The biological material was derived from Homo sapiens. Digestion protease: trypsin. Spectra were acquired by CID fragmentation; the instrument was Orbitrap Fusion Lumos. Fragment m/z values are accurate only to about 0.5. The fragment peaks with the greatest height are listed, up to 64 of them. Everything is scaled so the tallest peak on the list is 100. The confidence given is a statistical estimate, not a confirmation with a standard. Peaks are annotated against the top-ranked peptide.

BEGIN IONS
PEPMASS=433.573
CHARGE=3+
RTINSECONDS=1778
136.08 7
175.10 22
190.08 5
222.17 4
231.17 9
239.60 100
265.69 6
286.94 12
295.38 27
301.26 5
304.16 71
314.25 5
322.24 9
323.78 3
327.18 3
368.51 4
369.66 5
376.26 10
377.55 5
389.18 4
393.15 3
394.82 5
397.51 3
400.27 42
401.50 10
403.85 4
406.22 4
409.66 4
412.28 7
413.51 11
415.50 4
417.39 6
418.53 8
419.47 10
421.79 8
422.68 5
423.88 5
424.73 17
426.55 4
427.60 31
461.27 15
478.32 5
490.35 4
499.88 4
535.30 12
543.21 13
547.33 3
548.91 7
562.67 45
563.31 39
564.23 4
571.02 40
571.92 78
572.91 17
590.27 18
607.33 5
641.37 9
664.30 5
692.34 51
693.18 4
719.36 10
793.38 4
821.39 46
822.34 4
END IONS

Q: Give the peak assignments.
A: [(136.08, "imm Y"), (175.10, "y1"), (239.60, "y3^2+"), (295.38, "y4-18^2+"), (301.26, "b1"), (304.16, "y4^2+"), (400.27, "b2"), (427.60, "parent-18^3+"), (461.27, "y3-17"), (478.32, "y3"), (499.88, "y7^2+"), (535.30, "a3"), (562.67, "b7^2+"), (563.31, "b3"), (564.23, "b3 M+1"), (590.27, "y4-17"), (607.33, "y4"), (692.34, "b4"), (693.18, "b4 M+1"), (719.36, "y5-17"), (821.39, "b5"), (822.34, "b5 M+1")]

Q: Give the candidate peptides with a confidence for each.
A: [+229.1629]-AVYEEFRR (firm)